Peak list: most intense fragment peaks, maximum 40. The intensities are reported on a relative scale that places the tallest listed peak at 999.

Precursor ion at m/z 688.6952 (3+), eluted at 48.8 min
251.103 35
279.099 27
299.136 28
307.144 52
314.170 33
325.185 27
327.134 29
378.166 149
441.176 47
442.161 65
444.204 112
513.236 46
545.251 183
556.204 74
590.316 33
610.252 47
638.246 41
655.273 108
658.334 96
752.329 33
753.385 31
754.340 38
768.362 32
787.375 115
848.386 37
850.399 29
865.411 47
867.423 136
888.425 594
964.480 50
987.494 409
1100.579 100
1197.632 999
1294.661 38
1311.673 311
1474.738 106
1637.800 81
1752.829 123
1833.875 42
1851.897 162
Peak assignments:
mz,ion
307.14,y2+ +C(+57.02)K
444.20,y3+ +H
545.25,y4+ +T
658.33,y5+ +I
787.38,y6+ +E
888.43,y7+ +T
987.49,y8+ +V
1100.58,y9+ +L
1197.63,y10+ +P
1311.67,y11+ +N
1474.74,y12+ +Y
1637.80,y13+ +Y
1752.83,y14+ +D
1851.90,y15+ +V
590.32,b5+
753.39,b6+ +Y
867.42,b7+ +N
964.48,b8+ +P
1833.88,y15-H2O+
850.40,b7-NH3+
251.10,int. DY-CO
279.10,int. DY
314.17,int. VVD
325.19,int. NPL
327.13,int. YY
378.17,int. VDY
441.18,int. YYN
442.16,int. DYY
556.20,int. DYYN
Putative peptide: IVVDYYNPLVTEITHC(+57.02)K (confident)
Chemical formula: C94H146N22O28S
Theoretical neutral mass: 2063.0398 Da
Explained intensity: 90%
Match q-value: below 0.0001

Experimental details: Sampled organism(s): Chryseobacterium nematophagum. The sample: material: culture supernatant (secreted proteins); time: overnight culture; extract: TCA precipitation. Proteins were cut into peptides with trypsin. Measurements were performed with timsTOF HT as the instrument.